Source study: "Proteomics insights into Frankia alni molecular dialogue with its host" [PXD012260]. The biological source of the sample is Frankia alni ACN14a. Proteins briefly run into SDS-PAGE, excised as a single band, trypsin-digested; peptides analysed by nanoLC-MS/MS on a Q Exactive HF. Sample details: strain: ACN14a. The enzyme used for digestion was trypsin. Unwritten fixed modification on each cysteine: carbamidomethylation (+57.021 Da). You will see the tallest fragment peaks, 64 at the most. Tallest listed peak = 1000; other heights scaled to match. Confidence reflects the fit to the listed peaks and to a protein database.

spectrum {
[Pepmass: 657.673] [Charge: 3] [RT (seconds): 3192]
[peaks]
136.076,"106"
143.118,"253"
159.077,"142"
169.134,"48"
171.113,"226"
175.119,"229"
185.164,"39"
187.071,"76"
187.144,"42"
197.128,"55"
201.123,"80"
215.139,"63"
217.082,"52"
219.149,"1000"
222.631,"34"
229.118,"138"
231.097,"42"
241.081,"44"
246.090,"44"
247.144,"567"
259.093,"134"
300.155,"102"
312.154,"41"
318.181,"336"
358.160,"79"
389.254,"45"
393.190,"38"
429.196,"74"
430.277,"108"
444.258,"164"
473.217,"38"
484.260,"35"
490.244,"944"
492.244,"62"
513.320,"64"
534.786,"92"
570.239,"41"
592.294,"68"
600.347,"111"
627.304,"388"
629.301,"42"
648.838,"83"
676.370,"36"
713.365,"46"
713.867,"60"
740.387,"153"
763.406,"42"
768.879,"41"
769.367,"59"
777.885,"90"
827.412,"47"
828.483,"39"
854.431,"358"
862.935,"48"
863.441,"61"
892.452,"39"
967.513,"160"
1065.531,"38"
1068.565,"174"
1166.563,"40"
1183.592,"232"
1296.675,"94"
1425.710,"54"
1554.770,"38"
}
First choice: FVAVEELDTLNLHPSMR (confidence 99%)
Mods: none; Share of listed intensity explained: 84%; Bond coverage: 14 of 16; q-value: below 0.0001; From protein: MutT-like protein (FRAAL4301, Q0RHT0)
Peak assignments: 143.12 VA-CO internal; 171.11 VA internal; 175.12 y1; 187.14 TL-CO internal; 197.13 TL-H2O internal; 201.12 VE-CO internal; 215.14 TL internal; 217.08 DT internal; 219.15 a2; 229.12 VE internal; 231.10 EE-CO internal; 241.08 EE-H2O internal; 247.14 b2; 259.09 EE internal; 300.16 AVE internal; 318.18 b3; 358.16 VEE internal; 393.19 y3; 429.20 AVEE internal; 473.22 y4-NH3; 484.26 y8 2+; 490.24 y4; 534.79 y9 2+; 592.29 y10 2+; 627.30 y5; 648.84 y11 2+; 713.37 y12 2+; 713.87 y12 2+ M+1; 740.39 y6; 768.88 y13-H2O 2+; 769.37 y13-NH3 2+; 777.89 y13 2+; 827.41 y14 2+; 854.43 y7; 862.94 y15 2+; 863.44 y15 2+ M+1; 967.51 y8; 1068.57 y9; 1166.56 y10-NH3; 1183.59 y10; 1296.68 y11; 1425.71 y12; 1554.77 y13